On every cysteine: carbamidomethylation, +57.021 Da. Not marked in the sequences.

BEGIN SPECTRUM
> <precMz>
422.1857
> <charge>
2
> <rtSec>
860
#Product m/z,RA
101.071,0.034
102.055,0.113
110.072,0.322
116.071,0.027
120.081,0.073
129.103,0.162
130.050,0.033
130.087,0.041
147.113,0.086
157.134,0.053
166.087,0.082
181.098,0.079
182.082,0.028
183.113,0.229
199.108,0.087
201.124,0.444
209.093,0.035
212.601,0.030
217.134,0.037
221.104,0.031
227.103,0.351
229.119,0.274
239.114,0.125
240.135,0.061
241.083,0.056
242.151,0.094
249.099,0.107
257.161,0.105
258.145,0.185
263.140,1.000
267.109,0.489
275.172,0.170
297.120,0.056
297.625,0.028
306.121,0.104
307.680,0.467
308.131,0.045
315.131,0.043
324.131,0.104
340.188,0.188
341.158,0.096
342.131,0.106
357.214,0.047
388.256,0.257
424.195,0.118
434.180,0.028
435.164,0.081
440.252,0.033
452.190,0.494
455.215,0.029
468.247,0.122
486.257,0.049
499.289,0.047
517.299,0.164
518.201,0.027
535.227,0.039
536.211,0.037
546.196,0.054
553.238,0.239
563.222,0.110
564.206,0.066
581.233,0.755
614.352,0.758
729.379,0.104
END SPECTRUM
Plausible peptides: {"HEGQEPF": "confident, 99%"}
Monoisotopic mass: 842.3559 Da | Intensity explained: 46% | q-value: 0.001 | Observed mass: 842.357 Da | Termini: one end was not made by the enzyme
Matched peaks:
| m/z | ion |
|---|---|
| 166.087 | y_1 +F |
| 263.140 | y_2 +P |
| 267.109 | b_2 +HE |
| 324.131 | b_3 +G |
| 452.190 | b_4 +Q |
| 581.233 | b_5 +E |
| 249.099 | b_2-H2O |
| 306.121 | b_3-H2O |
| 434.180 | b_4-H2O |
| 435.164 | b_4-NH3 |
| 563.222 | b_5-H2O |
| 564.206 | b_5-NH3 |
| 239.114 | a_2 |
| 424.195 | a_4 |
| 553.238 | a_5 |
| 297.120 | int(EGQ-H2O) |
| 315.131 | int(EGQ) |
| 101.071 | imm(Q) |
| 102.055 | imm(E) |
| 110.072 | imm(H) |
| 120.081 | imm(F) |

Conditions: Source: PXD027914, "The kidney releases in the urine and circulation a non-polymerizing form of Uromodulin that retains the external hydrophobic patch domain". Sample organism: Homo sapiens. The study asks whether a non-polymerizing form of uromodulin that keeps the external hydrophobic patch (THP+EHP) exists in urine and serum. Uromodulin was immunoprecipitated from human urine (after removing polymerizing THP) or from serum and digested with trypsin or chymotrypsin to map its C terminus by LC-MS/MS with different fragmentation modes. Experimental condition: method: Orbitrap Fusion Lumos, chymotrypsin digest, EThcD. Digestion: chymotrypsin. Peptides were fragmented with HCD.